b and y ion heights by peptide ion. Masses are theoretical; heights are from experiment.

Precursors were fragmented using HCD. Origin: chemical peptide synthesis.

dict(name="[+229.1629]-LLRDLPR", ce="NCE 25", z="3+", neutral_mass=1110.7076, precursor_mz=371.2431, peaks=[(364.2368,100,"b4++"),(420.7789,53,"b5++"),(385.2558,46,"y3"),(272.1717,40,"y2"),(500.2827,33,"y4"),(343.2543,29,"b1"),(175.1190,22,"y1"),(306.7234,21,"b3++"),(456.3383,18,"b2"),(469.3052,15,"b6++"),(136.5895,4,"y2++"),(328.6956,2,"y5++"),(193.1315,1,"y3++")])

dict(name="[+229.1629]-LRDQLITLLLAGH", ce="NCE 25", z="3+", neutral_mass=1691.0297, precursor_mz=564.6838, peaks=[(768.9874,100,"b12++"),(156.0768,98,"y1"),(648.4161,88,"b9++"),(704.9581,71,"b10++"),(740.4766,56,"b11++"),(213.0982,53,"y2"),(591.8740,41,"b8++"),(284.1353,27,"y3"),(307.6948,16,"b3++"),(484.8082,10,"b6++"),(535.3320,9,"b7++"),(397.2194,8,"y4"),(510.3035,5,"y5"),(724.4352,5,"y7"),(428.2661,3,"b5++"),(371.7241,2,"b4++"),(623.3875,2,"y6"),(837.5193,2,"y8"),(1078.6619,2,"y10"),(614.3823,1,"b3"),(1295.8248,1,"b9")])

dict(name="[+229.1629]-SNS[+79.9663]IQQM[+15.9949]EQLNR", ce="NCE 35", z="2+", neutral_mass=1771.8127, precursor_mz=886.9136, peaks=[(175.1190,100,"y1"),(431.2452,86,"b2"),(530.3045,80,"y4"),(317.2022,63,"b1"),(659.3471,39,"y5"),(839.3862,39,"b5"),(289.1619,30,"y2"),(402.2459,26,"y3"),(967.4448,20,"b6"),(1062.4996,13,"y8")])

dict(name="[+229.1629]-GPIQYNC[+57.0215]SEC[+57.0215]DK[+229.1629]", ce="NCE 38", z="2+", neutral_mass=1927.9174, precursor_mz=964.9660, peaks=[(376.2757,100,"y1"),(625.3871,51,"b4"),(287.1917,45,"b1"),(497.3285,33,"b3"),(651.3333,29,"y3"),(788.4504,16,"b5"),(1141.4816,16,"y7"),(867.4080,15,"y5"),(902.4933,15,"b6"),(1304.5448,15,"y8"),(1027.4386,12,"y6"),(384.2444,11,"b2"),(491.3027,11,"y2"),(780.3759,10,"y4"),(1062.5239,6,"b7"),(1553.6562,6,"b11"),(1278.5986,4,"b9"),(1432.6034,4,"y9"),(1149.5560,3,"b8"),(1642.7402,3,"y11")])

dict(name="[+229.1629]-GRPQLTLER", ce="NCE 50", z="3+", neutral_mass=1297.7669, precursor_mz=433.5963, peaks=[(175.1190,100,"y1"),(287.1917,23,"b1"),(540.3455,23,"b3"),(518.2933,17,"y4"),(334.7057,14,"b4++"),(304.1616,11,"y2"),(417.2456,10,"y3"),(631.3774,9,"y5"),(856.4887,6,"y7"),(222.1500,5,"b2++"),(270.6764,4,"b3++"),(759.4359,4,"y6"),(391.2477,2,"b5++"),(441.7716,2,"b6++"),(443.2928,2,"b2"),(668.4041,2,"b4")])

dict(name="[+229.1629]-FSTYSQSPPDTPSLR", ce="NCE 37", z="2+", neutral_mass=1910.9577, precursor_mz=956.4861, peaks=[(573.3355,100,"y5"),(377.2386,27,"b1"),(1030.5043,27,"b7"),(882.4680,25,"y8"),(175.1190,22,"y1"),(943.4723,22,"b6"),(565.3184,20,"b3"),(472.2878,18,"y4"),(464.2707,17,"b2"),(728.3817,16,"b4"),(815.4137,15,"b5"),(1339.6367,11,"b10"),(969.5000,10,"y9"),(1184.5906,9,"y11"),(1535.7336,8,"y14"),(785.4152,5,"y7"),(1347.6539,5,"y12"),(1448.7015,4,"y13"),(288.2030,3,"y2"),(688.3624,3,"y6"),(1097.5586,3,"y10"),(375.2350,2,"y3"),(1440.6844,2,"b11"),(1737.8533,2,"b14")])

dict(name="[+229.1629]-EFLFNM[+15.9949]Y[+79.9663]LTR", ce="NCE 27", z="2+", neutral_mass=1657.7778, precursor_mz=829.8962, peaks=[(359.2128,100,"b1"),(175.1190,56,"y1"),(619.3653,56,"b3"),(506.2812,50,"b2"),(766.4337,42,"b4"),(1040.4271,18,"y7"),(276.1666,17,"y2"),(880.4766,17,"b5"),(893.3587,15,"y6"),(1300.5796,14,"y9"),(1153.5111,13,"y8"),(632.2803,9,"y4"),(389.2507,8,"y3"),(779.3157,7,"y5"),(1027.5120,6,"b6"),(650.7934,5,"y9++"),(1383.6257,5,"b8"),(1484.6735,5,"b9"),(1270.5416,3,"b7")])

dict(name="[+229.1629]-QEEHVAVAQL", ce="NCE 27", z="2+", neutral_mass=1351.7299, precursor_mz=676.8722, peaks=[(462.2429,100,"b6++"),(511.7770,100,"b7++"),(611.3249,77,"b9++"),(547.2956,72,"b8++"),(426.7243,31,"b5++"),(260.1605,17,"y2"),(852.4413,17,"b5"),(923.4784,15,"b6"),(1022.5468,15,"b7"),(331.1976,14,"y3"),(1093.5840,14,"b8"),(753.3729,13,"b4"),(501.3031,6,"y5"),(430.2660,5,"y4"),(616.3140,5,"b3"),(487.2714,3,"b2"),(600.3715,2,"y6"),(737.4304,1,"y7")])

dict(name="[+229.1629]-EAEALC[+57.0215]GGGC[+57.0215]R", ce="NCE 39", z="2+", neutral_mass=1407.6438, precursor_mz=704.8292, peaks=[(559.2925,100,"b3"),(630.3297,98,"b4"),(359.2128,95,"b1"),(175.1190,85,"y1"),(1050.4456,73,"y10"),(743.4137,71,"b5"),(850.3658,66,"y8"),(430.2499,42,"b2"),(666.2446,31,"y6"),(506.2140,30,"y5"),(779.3287,29,"y7"),(979.4084,25,"y9"),(903.4443,23,"b6"),(960.4658,18,"b7"),(1234.5394,17,"b10"),(1017.4872,15,"b8"),(449.1925,11,"y4"),(1074.5087,9,"b9"),(392.1711,6,"y3")])

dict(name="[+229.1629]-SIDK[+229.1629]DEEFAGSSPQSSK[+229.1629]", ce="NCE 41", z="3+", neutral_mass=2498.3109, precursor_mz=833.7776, peaks=[(550.3398,100,"y3"),(775.4511,93,"y5"),(509.3027,87,"b5++"),(545.3132,85,"b3"),(638.3453,85,"b7++"),(376.2757,55,"y1"),(463.3078,55,"y2"),(317.2022,47,"b1"),(573.8240,40,"b6++"),(711.8795,38,"b8++"),(862.4832,30,"y6"),(775.9088,28,"b10++"),(678.3984,27,"y4"),(1006.5367,23,"y8"),(747.3980,22,"b9++"),(430.2863,19,"b2"),(1017.5981,18,"b5"),(949.5152,12,"y7"),(1077.5737,12,"y9"),(1275.6832,12,"b7"),(819.4248,11,"b11++"),(388.2292,8,"y5++"),(1146.6406,8,"b6"),(451.7892,6,"b4++"),(1224.6422,6,"y10"),(1422.7517,6,"b8"),(862.9408,5,"b12++"),(978.0098,4,"y14++"),(1482.7274,4,"y12"),(1493.7888,4,"b9"),(902.5712,3,"b4"),(1550.8103,3,"b10"),(975.4965,2,"b14++"),(232.1575,1,"y2++")])

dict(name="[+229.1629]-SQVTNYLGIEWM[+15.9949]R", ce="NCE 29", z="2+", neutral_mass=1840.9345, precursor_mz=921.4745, peaks=[(1334.7153,100,"b10"),(544.3292,73,"b3"),(508.2337,66,"y3"),(1035.5673,64,"b7"),(1205.6727,63,"b9"),(445.2608,59,"b2"),(175.1190,49,"y1"),(1298.6198,46,"y10"),(317.2022,44,"b1"),(1092.5887,44,"b8"),(645.3769,41,"b4"),(759.4199,40,"b5"),(807.3818,37,"y6"),(1397.6882,24,"y11"),(637.2762,13,"y4"),(1083.5292,11,"y8")])

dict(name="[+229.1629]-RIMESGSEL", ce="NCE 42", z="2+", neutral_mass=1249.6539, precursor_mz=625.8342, peaks=[(452.2496,100,"b6++"),(132.1019,98,"y1"),(495.7656,91,"b7++"),(380.2229,77,"b4++"),(560.2869,67,"b8++"),(386.2713,61,"b1"),(423.7389,47,"b5++"),(903.4919,31,"b6"),(759.4385,25,"b4"),(990.5240,22,"b7"),(630.3959,14,"b3"),(846.4705,12,"b5"),(499.3554,11,"b2"),(1119.5665,8,"b8"),(261.1445,6,"y2"),(348.1765,3,"y3")])